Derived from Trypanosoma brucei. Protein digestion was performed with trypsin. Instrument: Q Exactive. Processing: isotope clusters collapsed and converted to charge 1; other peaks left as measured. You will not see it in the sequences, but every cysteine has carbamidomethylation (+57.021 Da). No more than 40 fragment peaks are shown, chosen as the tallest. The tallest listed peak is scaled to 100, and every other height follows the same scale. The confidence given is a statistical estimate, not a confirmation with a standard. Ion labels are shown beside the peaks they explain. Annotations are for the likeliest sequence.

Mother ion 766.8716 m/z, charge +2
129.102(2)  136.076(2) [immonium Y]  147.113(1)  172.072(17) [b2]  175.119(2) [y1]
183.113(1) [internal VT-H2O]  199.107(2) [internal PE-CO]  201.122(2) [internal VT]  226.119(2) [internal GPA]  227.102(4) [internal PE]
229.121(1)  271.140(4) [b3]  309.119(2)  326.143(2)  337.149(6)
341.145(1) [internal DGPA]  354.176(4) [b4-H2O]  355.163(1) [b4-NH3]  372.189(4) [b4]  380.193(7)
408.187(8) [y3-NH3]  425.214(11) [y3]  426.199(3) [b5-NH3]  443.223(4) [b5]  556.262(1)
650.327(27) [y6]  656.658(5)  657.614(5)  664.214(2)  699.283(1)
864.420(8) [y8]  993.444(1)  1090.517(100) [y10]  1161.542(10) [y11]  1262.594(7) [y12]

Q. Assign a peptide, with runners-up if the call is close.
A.
1. GNVTAPEVDGPASYR: 0.99